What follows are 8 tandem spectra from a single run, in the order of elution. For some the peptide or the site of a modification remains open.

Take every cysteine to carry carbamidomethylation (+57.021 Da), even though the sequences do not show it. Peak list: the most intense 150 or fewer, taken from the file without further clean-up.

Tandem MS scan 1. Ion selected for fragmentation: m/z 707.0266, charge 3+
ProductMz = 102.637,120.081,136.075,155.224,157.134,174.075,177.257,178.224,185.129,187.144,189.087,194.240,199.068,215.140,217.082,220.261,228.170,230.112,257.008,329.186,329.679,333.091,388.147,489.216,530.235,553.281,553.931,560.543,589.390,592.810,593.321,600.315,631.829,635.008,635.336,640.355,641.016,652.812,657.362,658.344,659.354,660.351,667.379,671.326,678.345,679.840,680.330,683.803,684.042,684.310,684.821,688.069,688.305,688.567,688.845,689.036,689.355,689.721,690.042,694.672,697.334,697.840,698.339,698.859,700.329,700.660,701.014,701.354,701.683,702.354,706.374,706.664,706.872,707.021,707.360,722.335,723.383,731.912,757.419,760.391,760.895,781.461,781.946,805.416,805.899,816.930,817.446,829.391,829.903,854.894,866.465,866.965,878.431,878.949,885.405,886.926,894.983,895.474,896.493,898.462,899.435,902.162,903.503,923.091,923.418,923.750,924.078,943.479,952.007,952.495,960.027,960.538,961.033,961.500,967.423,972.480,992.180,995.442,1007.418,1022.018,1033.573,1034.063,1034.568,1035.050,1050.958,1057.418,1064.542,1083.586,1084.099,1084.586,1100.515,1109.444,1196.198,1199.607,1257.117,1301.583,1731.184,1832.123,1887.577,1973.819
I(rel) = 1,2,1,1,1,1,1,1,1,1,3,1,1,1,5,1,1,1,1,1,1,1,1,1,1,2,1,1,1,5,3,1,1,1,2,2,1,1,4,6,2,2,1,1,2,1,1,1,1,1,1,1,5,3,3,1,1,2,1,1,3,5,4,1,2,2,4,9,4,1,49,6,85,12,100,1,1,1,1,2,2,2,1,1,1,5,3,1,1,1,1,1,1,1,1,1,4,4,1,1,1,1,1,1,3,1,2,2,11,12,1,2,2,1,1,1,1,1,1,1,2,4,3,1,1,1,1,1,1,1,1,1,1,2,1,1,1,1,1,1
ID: SENGVLIHIQESSNYTTVK
Match confidence: 90%
Other contenders: none in contention
Modifications: none | Mass error: -0.6 ppm | Order not shown by the fragments: S1-E2, I7-E11, N14-T16, T17-K19
Matched peaks:
y17^2	952.007
precursor-17^3	701.354
y14^2	816.930
b13^2	697.840
b2	217.082
b13^2 isotope	698.339
y16^2	894.983
precursor-17^3 isotope	701.683
precursor-18^3	701.014
a2	189.087
y5-18	593.321
b13-18^2	688.845
y13^2	760.391
y13^2 isotope	760.895
y17-17^2	943.479
y15^2	866.465
y15^2 isotope	866.965
b4	388.147
b16^2	886.926
y2-18	228.170
y8	899.435
b2-18	199.068
immonium Y	136.075

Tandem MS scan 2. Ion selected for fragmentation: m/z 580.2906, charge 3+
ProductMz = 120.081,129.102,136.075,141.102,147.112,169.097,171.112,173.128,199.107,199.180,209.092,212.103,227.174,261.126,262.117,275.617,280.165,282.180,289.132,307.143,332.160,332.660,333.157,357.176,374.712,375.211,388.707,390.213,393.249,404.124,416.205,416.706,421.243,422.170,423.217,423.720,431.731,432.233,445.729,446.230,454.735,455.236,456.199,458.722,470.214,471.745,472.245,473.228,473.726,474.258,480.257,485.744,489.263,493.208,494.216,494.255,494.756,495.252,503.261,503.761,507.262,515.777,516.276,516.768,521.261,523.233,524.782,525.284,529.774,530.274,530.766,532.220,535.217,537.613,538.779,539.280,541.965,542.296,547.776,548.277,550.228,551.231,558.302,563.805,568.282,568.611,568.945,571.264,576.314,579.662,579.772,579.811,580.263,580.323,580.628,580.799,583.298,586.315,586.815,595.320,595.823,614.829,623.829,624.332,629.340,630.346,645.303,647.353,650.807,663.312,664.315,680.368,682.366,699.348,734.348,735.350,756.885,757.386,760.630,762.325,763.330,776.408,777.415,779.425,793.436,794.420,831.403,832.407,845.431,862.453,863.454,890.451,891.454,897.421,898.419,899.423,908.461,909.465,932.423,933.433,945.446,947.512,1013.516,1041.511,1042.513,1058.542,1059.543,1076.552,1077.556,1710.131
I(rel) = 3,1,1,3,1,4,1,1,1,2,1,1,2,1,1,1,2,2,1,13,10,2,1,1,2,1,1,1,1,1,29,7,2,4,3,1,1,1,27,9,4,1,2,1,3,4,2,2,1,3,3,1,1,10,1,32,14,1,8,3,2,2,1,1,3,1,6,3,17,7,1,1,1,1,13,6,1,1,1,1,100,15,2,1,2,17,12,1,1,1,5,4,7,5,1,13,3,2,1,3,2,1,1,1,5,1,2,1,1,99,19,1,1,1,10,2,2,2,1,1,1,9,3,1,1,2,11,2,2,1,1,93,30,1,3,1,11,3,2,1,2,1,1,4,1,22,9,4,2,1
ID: EPVLHAFNPALGADCK
Match confidence: 99%
Other contenders: none in contention
Modifications: only the fixed ones | Mass error: -0.5 ppm | Order not shown by the fragments: E1-P2, V3-L4
Matched peaks:
y5	550.228
y6	663.312
b8-18	890.451
b9-18^2	494.255
b8-18 isotope	891.454
y8^2	416.205
b8-18^2	445.729
b10-18	1058.542
y6 isotope	664.315
b10-18^2	529.774
y5 isotope	551.231
b9-18^2 isotope	494.756
b10^2	538.779
y2	307.143
y8	831.403
b8	908.461
y7	734.348
y4	493.208
y6^2	332.160
b10-18 isotope	1059.543
b7-18	776.408
b8-18^2 isotope	446.230
b9^2	503.261
y8^2 isotope	416.706
b10-18^2 isotope	530.274
b10^2 isotope	539.280
b6-18	629.340
b8^2	454.735
y3	422.170
b10	1076.552
int. PA	169.097
b9^2 isotope	503.761
int. HAFN	470.214
b8 isotope	909.465
b7-18 isotope	777.415
b11^2	595.320
int. PA-28	141.102
immonium F	120.081
y8 isotope	832.407
b11^2 isotope	595.823
y9^2	473.228
y6^2 isotope	332.660
b5-18	558.302
y14^2	756.885
b10 isotope	1077.556
b4-18	421.243
y6-18	645.303
b11-18^2	586.315
y7 isotope	735.350
int. PAL	282.180
y14^2 isotope	757.386
y9	945.446
b7	794.420
b7-18^2	388.707
int. LG	171.112
b8^2 isotope	455.236
y12^2	650.807
a2	199.107
y1-18	129.102
int. LGAD	357.176
b5	576.314
y5^2	275.617
b12^2 isotope	624.332
y1	147.112
int. GADC	404.124
b2-18	209.092
int. NP	212.103
b12-18^2	614.829
y9^2 isotope	473.726
b6	647.353
int. FN	262.117
int. AFN	333.157
b11-18^2 isotope	586.815
b12^2	623.829
y5-18	532.220
y2-18	289.132
b6-18 isotope	630.346

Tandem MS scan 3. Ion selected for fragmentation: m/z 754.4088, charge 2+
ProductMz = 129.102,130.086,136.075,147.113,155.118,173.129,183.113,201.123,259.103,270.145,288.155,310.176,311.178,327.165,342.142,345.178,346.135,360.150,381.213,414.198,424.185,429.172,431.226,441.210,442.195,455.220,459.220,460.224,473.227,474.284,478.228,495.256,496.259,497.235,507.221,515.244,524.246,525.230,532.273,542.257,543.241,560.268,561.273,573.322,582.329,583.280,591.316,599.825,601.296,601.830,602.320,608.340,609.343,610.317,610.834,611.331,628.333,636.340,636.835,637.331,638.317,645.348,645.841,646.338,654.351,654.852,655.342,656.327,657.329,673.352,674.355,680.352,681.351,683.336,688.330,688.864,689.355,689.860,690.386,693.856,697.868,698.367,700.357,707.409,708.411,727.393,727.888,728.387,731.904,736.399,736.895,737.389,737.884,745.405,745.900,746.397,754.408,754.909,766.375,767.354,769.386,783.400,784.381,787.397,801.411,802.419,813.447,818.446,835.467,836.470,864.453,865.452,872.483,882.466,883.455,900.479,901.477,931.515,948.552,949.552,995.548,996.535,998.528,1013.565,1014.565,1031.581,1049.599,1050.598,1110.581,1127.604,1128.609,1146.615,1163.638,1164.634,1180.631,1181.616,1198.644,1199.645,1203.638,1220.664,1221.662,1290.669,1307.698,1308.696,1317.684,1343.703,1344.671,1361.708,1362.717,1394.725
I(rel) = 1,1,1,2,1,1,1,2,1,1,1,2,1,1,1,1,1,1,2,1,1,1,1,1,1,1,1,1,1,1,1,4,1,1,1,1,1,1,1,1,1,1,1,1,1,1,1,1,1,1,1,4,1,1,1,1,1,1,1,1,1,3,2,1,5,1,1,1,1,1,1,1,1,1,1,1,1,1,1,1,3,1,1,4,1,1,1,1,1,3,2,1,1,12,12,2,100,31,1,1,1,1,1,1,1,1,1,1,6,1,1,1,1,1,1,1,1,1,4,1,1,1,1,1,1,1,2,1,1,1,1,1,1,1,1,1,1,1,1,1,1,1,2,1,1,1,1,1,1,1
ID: LSSGNTLQVLNAYK
Match confidence: 99%
Other contenders: none in contention
Modifications: none | Mass error: -0.8 ppm | Order not shown by the fragments: none
Matched peaks:
precursor^2	754.408
precursor^2 isotope	754.909
precursor-18^2	745.405
precursor-18^2 isotope	745.900
y7	835.467
y12^2	654.351
y4	495.256
y8	948.552
y5	608.340
y6	707.409
y12-18^2	645.348
y13^2	697.868
y9	1049.599
precursor-18^2 2nd isotope	746.397
y2	310.176
y3	381.213
y12	1307.698
b2	201.123
y12-17^2	645.841
y1	147.113
y12^2 isotope	654.852
y11	1220.664
b9	900.479
b7	673.352
b3-18	270.145
b6-18	542.257
b5	459.220
y10	1163.638
b6	560.268
b10	1013.565
b7-17	656.327
b6-17	543.241
b8	801.411
b7-18	655.342
y7 isotope	836.470
b12	1198.644
y13-17^2	689.355
a2	173.129
y13^2 isotope	698.367
y8 isotope	949.552
b9-17	883.455
b13	1361.708
y13-18^2	688.864
b8-17	784.381
y7-17	818.446
b11	1127.604
b5-17	442.195
y13	1394.725
b9-18	882.466
y12 isotope	1308.696
y5 isotope	609.343
y9 isotope	1050.598
y6 isotope	708.411
y4 isotope	496.259
b8-18	783.400
b10-18	995.548
b10-17	996.535
b4-18	327.165
y11^2	610.834
b4	345.178
int. SGNT	360.150
y11 isotope	1221.662
y10 isotope	1164.634
b12-17	1181.616
y12-17^2 isotope	646.338
int. SGN	259.103
b10 isotope	1014.565
b9 isotope	901.477
y1-17	130.086
y4-17	478.228
y10^2	582.329
y10-18^2	573.322
y6-17	690.386
b3	288.155
b2-18	183.113
b13 isotope	1362.717
y1-18	129.102
y11-18^2	601.830
b13-17	1344.671
b12 isotope	1199.645
int. SSGN	346.135
b8 isotope	802.419
y13-17^2 isotope	689.860
b12-18	1180.631
a5	431.226
b11-17	1110.581
immonium Y	136.075
y12-17	1290.669
y5-17	591.316
y9-18	1031.581
b7 isotope	674.355
b5-18	441.210
a6	532.273
y11-17^2	602.320
y11-17	1203.638
b6 isotope	561.273
b11 isotope	1128.609
b13-18	1343.703
y11^2 isotope	611.331
b7-17 isotope	657.329
y2 isotope	311.178
a9	872.483
y10-17	1146.615
b5 isotope	460.224

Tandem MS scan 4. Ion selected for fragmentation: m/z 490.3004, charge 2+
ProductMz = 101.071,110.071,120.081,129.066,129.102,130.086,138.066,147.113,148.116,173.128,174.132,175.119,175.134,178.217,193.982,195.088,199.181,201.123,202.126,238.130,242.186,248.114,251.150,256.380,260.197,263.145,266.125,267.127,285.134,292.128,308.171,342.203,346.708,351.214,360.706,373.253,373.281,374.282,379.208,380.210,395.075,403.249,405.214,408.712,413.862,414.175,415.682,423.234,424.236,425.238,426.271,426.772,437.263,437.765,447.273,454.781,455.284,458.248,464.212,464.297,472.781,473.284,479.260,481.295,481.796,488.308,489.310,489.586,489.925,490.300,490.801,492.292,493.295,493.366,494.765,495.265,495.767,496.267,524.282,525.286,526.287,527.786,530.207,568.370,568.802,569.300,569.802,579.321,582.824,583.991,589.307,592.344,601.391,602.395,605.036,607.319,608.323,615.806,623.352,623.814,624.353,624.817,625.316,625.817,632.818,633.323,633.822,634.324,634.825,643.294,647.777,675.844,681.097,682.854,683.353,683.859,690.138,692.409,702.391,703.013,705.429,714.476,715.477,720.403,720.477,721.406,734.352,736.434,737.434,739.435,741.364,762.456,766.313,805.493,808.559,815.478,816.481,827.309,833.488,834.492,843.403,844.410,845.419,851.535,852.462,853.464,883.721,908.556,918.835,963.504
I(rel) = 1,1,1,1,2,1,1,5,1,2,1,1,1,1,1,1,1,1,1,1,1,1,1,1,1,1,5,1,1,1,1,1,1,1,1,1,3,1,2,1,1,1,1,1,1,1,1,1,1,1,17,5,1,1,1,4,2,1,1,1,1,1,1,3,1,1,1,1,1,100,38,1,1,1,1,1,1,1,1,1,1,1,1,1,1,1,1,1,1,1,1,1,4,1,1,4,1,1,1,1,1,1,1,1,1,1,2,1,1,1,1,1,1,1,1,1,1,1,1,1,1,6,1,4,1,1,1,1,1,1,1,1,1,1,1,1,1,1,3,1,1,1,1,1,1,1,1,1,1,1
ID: AGHLLDLLK
Match confidence: 99%
Other contenders: none in contention
Modifications: none | Mass error: +0.0 ppm | Order not shown by the fragments: none
Matched peaks:
precursor^2	490.300
precursor^2 isotope	490.801
y7^2	426.271
y6	714.476
b3	266.125
y7^2 isotope	426.772
y1	147.113
y8^2	454.781
y5	601.391
b7	720.403
b6	607.319
b8	833.488
precursor-18^2	481.295
y3	373.281
b4	379.208
y1-18	129.102
int. LLDL	455.284
precursor-18^2 isotope	481.796
immonium H	110.071
y6 isotope	715.477
y1-17	130.086
y4	488.308
b7 isotope	721.406
y2	260.197
b5	492.292
a4	351.214
b8 isotope	834.492
y5 isotope	602.395
b6 isotope	608.323
b3-18	248.114
y3 isotope	374.282
y7	851.535
int. HL	251.150
a8	805.493
a7	692.409
int. HLLD	479.260
int. LLD	342.203
a5	464.297
a3	238.130
b3 isotope	267.127
b4 isotope	380.210
b7-18	702.391
b6-18	589.307
b8-18	815.478
y8	908.556
b8-18 isotope	816.481
b7^2	360.706
y4 isotope	489.310
y2-18	242.186
y1 isotope	148.116
b2	129.066
b5 isotope	493.295
int. GHL	308.171
a6	579.321
int. GH	195.088
a2	101.071

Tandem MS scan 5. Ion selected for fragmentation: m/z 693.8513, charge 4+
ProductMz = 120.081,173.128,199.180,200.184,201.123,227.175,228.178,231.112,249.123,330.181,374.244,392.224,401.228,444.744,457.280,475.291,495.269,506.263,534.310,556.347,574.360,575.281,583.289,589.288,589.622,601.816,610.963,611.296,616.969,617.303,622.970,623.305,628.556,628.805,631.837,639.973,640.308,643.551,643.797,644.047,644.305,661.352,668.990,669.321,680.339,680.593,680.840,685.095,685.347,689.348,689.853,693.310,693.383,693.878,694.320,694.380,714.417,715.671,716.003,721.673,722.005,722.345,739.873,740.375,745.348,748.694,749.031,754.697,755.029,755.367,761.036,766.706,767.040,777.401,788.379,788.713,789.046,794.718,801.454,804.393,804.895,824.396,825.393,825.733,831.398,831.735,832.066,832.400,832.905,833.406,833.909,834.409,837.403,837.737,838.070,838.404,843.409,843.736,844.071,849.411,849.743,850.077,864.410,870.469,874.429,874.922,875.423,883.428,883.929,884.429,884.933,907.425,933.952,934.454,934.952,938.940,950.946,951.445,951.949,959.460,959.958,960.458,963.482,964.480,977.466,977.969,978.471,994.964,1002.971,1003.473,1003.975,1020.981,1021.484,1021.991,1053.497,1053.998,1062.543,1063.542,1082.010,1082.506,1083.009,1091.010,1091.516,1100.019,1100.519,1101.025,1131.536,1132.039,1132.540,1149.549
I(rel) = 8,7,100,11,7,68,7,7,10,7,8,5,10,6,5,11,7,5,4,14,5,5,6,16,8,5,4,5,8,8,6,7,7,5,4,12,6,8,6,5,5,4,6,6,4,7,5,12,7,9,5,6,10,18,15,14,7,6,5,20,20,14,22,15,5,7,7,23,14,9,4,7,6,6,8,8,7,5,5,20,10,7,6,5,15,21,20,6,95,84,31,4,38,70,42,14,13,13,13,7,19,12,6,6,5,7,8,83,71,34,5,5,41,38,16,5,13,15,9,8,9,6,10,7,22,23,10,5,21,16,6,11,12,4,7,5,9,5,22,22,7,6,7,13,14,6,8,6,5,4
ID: LIFTVGTSSTTGETDTVVWNEIHHK
Match confidence: 99%
Other contenders: none in contention
Modifications: none | Mass error: -0.2 ppm | Order not shown by the fragments: G6-T7, T16-V17, N20-E21, I22-K25
Matched peaks:
a2	199.180
y14^2	832.905
y14^2 isotope	833.406
y15^2	883.428
y15^2 isotope	883.929
b2	227.175
y16^2	933.952
y16^2 isotope	934.454
y15^2 2nd isotope	884.429
y14^2 2nd isotope	833.909
y17^2 isotope	977.969
y17^2	977.466
y12^2	739.873
y13^2	804.393
y23^3 isotope	849.743
y15^3	589.288
y16^2 2nd isotope	934.952
y12^2 isotope	740.375
y20^2 isotope	1100.519
b5-18	556.347
y20^2	1100.019
y18^2 isotope	1021.484
y23^3 2nd isotope	850.077
y18^2	1020.981
b4	475.291
a2 isotope	200.184
int. FT	249.123
y13^2 isotope	804.895
y17^2 2nd isotope	978.471
y7	963.482
y8	1062.543
y11^2	689.348
y15^3 isotope	589.622
immonium F	120.081
b3	374.244
y15-17^2 isotope	875.423
int. FT-18	231.112
b2 isotope	228.178
y7 isotope	964.480
y21^3	766.706
y16^3 isotope	623.305
y15-17^2	874.922
y23^3	849.411
y20-18^2 isotope	1091.516
y14-17^2	824.396
b7-18	714.417
int. TV	201.123
int. TV-28	173.128
y16^3	622.970
y21^3 isotope	767.040
y20^2 2nd isotope	1101.025
y6	777.401
y20-18^2	1091.010
b4-18	457.280
y11^2 isotope	689.853
y11-17^2	680.840
y8 isotope	1063.542
y15-18^2	874.429
y15^2 3rd isotope	884.933
b8-18	801.454
b5	574.360
y4	534.310
y18^2 2nd isotope	1021.991
y11-18^2	680.339
y21^2	1149.549
y14^2 3rd isotope	834.409
y10^2	631.837

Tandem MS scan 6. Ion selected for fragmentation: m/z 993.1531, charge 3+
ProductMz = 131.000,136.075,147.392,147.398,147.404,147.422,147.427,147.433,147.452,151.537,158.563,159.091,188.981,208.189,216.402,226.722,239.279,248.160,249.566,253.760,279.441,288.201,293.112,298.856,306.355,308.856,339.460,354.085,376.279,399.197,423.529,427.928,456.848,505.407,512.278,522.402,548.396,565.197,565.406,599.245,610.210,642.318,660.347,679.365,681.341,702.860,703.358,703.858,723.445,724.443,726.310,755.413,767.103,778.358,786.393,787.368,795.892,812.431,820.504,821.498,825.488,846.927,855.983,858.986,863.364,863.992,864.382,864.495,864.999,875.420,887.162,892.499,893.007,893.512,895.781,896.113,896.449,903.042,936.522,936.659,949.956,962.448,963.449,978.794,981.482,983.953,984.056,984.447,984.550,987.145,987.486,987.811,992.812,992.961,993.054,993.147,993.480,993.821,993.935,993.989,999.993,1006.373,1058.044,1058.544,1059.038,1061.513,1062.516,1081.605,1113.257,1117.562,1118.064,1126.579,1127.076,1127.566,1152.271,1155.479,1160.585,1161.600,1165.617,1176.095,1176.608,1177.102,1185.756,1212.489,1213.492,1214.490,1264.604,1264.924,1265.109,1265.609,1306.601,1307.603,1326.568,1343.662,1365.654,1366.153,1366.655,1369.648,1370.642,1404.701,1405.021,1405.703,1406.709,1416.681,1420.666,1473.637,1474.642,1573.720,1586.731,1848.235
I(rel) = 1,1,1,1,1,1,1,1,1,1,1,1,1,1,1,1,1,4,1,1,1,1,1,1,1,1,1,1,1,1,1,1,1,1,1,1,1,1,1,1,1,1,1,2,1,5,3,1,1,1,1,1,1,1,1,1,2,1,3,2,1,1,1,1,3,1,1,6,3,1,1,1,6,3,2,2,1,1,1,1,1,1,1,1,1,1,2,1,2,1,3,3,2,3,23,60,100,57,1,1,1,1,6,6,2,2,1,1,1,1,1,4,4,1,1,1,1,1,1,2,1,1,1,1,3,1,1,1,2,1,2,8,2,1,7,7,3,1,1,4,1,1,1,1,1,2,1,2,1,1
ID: YENGYVHPVNLTWPFVVSGRPDSDTK
Match confidence: 90%
Other contenders: none in contention
Modifications: none | Mass error: -1.1 ppm | Order not shown by the fragments: Y1-E2, N3-Y5, P8-T12, P14-F15, G19-D22, S23-D24, T25-K26
Matched peaks:
precursor^3 isotope	993.480
precursor^3	993.147
precursor^3 2nd isotope	993.821
b24^2	1365.654
b24^2 isotope	1366.153
y19^2 isotope	1058.544
y19^2	1058.044
y13^2	702.860
y20^2	1126.579
y20^2 isotope	1127.076
y2	248.160
y13	1404.701
y13^2 isotope	703.358
precursor-17^3	987.486
b24^2 2nd isotope	1366.655
b7	863.364
y24^3 isotope	896.113
y19^2 2nd isotope	1059.038
y10	1061.513
b13	1573.720
b22^2 isotope	1265.109
y14^2	795.892
y21^2	1176.095
y24^3	895.781
y13^2 2nd isotope	703.858
b22^2 2nd isotope	1265.609
y9	962.448
y13 isotope	1405.703
y11	1160.585
b22^2	1264.604
immonium W	159.091
y20-18^2	1117.562
precursor-18^3	987.145
y24^3 2nd isotope	896.449
b6	726.310
b13-18^2	778.358
y8	875.420
immonium Y	136.075
b12-17	1370.642
b12-18	1369.648
b13^2	787.368
b2	293.112
b16-18^2	949.956
y20-18^2 isotope	1118.064
b5-17	610.210
y13 2nd isotope	1406.709
y10 isotope	1062.516
b17-17^2	999.993
y9 isotope	963.449

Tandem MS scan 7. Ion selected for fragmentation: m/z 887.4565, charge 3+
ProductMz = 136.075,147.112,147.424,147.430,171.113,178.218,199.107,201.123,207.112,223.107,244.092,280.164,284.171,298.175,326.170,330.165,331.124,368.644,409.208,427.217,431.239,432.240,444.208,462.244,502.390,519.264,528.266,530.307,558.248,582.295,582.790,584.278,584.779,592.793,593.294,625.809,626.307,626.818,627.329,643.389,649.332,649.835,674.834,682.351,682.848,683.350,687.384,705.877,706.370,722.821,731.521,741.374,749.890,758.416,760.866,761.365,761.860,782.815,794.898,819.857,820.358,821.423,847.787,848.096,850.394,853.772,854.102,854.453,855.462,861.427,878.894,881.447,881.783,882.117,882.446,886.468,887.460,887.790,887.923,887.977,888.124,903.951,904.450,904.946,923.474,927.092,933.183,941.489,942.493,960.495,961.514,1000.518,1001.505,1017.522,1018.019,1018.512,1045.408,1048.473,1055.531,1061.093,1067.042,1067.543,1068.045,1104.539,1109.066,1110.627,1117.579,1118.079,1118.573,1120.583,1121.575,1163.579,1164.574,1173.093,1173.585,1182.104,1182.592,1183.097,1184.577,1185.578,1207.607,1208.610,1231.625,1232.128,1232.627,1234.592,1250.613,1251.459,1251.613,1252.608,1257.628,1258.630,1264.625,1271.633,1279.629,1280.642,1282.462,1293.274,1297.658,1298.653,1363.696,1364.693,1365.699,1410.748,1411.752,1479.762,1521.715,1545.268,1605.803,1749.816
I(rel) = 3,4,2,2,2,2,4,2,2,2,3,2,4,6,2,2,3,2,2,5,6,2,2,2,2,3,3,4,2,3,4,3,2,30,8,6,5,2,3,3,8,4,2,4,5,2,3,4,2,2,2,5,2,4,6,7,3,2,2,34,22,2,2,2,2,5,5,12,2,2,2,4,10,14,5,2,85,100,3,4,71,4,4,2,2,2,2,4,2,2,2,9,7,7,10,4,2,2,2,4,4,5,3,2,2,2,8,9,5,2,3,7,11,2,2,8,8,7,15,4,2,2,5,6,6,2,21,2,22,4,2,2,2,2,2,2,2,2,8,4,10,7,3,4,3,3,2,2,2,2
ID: TPVETVNISNELISYNQDIVFHK
Match confidence: 65%
Other contenders: PTVETVNISNELISYNQDIVFHK - 30%
Matched peaks (top candidate):
y10 isotope	1251.613
y10	1250.613
b11	1184.577
precursor-17^3 isotope	882.117
b8	854.453
precursor-17^3	881.783
y17^2 isotope	1018.019
y11	1363.696
y19^2 isotope	1118.079
y8	1000.518
y19^2	1117.579
b12	1297.658
y20^2	1182.104
y17^2	1017.522
y11 isotope	1364.693
y9	1163.579
y10^2	625.809
y3	431.239
y21^2 2nd isotope	1232.627
y21^2 isotope	1232.128
b3	298.175
b7	741.374
precursor-17^3 2nd isotope	882.446
y11^2 isotope	682.848
y22^3 isotope	854.102
y18^2 isotope	1067.543
y10^2 isotope	626.307
b4	427.217
y22^3	853.772
y21^2	1231.625
y19^2 2nd isotope	1118.573
b11 isotope	1185.578
y18^2	1067.042
y15^2 isotope	904.450
y17^2 2nd isotope	1018.512
b2	199.107
y15^2	903.951
y10 2nd isotope	1252.608
b9	941.489
y4	530.307
b13	1410.748
y11^2	682.351
y6	758.416
precursor-18^3	881.447
b12 isotope	1298.653
y2	284.171
y1	147.112
y9^2	582.295
b5	528.266
b14-18	1479.762
y11 2nd isotope	1365.699
int. NE	244.092
b6	627.329
immonium Y	136.075
int. SNE	331.124
b13 isotope	1411.752
y18^2 2nd isotope	1068.045
y5	643.389
b9-18	923.474
b22^2	1257.628
b8 isotope	855.462
b10	1055.531
y20-18^2	1173.093
a2	171.113
y20-18^2 isotope	1173.585
b12-17	1280.642
b9 isotope	942.493
y15^2 2nd isotope	904.946
y3 isotope	432.240
y11^2 2nd isotope	683.350
int. ETVN	444.208
y16^2	960.495
y13-17^2	794.898
b3-18	280.164
int. PVE	326.170
b4-18	409.208
int. VET	330.165
y22-17^2	1271.633
y21^3	821.423
y19-17^2	1109.066
int. TV	201.123

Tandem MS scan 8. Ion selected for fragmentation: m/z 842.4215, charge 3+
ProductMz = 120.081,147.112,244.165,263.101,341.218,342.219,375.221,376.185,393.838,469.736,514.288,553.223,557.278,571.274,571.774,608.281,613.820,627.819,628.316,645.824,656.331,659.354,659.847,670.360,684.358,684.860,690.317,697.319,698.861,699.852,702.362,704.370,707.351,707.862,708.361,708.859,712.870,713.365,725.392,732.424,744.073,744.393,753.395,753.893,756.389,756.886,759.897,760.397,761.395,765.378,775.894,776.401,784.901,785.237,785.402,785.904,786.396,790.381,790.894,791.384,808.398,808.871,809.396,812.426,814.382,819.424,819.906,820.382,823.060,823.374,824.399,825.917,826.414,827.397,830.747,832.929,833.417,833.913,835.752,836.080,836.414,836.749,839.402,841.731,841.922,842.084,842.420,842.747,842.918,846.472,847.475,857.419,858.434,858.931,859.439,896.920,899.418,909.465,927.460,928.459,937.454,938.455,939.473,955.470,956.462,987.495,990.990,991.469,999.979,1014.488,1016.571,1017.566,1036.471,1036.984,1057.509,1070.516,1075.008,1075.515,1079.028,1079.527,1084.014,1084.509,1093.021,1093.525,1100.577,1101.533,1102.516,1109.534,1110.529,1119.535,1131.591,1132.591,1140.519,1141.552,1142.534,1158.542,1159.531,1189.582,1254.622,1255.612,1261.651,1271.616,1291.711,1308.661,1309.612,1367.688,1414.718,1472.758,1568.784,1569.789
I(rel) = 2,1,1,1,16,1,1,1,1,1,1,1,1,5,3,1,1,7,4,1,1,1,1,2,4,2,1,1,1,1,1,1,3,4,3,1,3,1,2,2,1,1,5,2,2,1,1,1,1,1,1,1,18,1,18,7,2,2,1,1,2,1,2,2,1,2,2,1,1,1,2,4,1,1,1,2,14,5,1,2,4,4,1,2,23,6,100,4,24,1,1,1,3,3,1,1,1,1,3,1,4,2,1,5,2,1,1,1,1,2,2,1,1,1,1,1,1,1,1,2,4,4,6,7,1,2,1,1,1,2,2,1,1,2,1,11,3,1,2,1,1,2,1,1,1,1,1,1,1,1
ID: FCHVVQAGLELLGSSDSPTWPPK
Match confidence: 99%
Other contenders: none in contention
Modifications: only the fixed ones | Mass error: +0.2 ppm | Order not shown by the fragments: C2-G8, L9-E10, P18-T19
Matched peaks:
precursor^3	842.420
y3	341.218
y16-18^2	833.417
y11	1158.542
b20^2 isotope	1093.525
b11^2	627.819
b20^2	1093.021
y16-18^2 isotope	833.913
b10^2	571.274
b20-18^2 isotope	1084.509
b12^2	684.358
b20-18^2	1084.014
precursor-18^3	836.414
b11^2 isotope	628.316
precursor-18^3 isotope	836.749
precursor^3 isotope	842.747
y8	927.460
b10^2 isotope	571.774
b13^2	712.870
y10	1101.533
b12^2 isotope	684.860
y9	1014.488
b10	1141.552
y12	1271.616
immonium F	120.081
b14^2	756.389
y6	725.392
b7-18	824.399
b11	1254.622
y7	812.426
y3 isotope	342.219
b13^2 isotope	713.365
y1	147.112
b16^2	857.419
b19-17^2	991.469
b19^2	999.979
y11-18	1140.519
b15-18^2	790.894
y2	244.165
y8 isotope	928.459
b19-18^2	990.990
y21-18^2	1100.577
y22^2	1189.582
b14^2 isotope	756.886
b8	899.418

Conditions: Acquired with HCD fragmentation. No biological sample was used; the peptides were synthesised.